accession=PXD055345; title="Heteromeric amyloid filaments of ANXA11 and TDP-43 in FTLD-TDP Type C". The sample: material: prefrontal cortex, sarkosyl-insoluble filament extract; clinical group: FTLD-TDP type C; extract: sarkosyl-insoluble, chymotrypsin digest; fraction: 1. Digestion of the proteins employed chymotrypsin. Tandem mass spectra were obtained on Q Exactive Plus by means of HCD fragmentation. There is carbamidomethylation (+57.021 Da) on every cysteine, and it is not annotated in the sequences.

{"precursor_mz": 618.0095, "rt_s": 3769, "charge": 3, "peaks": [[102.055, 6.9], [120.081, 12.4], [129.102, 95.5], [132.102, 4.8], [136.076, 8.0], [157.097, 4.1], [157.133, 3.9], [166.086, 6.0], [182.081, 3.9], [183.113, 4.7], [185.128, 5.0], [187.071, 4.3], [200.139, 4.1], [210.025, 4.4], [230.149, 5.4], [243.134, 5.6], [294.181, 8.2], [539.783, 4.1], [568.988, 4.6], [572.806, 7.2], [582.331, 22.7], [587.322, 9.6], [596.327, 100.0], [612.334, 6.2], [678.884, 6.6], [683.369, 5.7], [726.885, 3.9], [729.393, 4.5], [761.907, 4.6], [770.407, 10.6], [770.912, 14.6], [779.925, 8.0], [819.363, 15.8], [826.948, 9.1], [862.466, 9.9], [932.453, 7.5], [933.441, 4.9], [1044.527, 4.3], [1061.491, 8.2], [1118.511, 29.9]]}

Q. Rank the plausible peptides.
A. KAISSPTVSRLTDTTKF (almost certain, 99%)

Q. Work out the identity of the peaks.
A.
120.081 → F immonium
166.086 → y1
183.113 → b2-NH3
200.139 → b2
294.181 → y2
612.334 → p-NH3³⁺
678.884 → b13²⁺
683.369 → y12²⁺
726.885 → y13²⁺
729.393 → b14²⁺
770.407 → y14²⁺
770.912 → b15-H2O²⁺
779.925 → b15²⁺
826.948 → y15²⁺
862.466 → y16²⁺

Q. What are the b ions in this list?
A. b2, b13, b14 and b15.

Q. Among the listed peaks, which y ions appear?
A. y1, y2, y12, y13, y14, y15 and y16.